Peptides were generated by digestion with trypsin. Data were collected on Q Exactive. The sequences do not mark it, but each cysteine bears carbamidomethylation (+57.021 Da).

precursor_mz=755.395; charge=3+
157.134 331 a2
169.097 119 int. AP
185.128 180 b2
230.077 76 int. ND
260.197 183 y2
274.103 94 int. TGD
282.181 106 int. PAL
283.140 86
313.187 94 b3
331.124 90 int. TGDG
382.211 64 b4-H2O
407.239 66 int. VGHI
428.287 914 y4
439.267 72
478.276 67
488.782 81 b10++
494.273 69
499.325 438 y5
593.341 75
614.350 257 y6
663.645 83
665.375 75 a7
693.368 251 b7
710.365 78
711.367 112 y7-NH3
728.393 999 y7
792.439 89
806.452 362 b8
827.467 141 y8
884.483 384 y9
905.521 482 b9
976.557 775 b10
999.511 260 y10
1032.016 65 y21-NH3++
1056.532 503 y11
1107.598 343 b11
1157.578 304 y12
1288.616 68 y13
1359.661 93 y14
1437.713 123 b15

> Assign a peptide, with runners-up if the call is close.
ALQSVGHIVAMTGDGVNDAPALK, secure, 99%

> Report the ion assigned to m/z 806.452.
The ion observed at m/z 806.452 is b8. It represents the first 8 residues (ALQSVGHI), charge 1+.

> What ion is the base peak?
The m/z 728.393 peak is y7, meaning the last 7 residues (NDAPALK), charge 1+.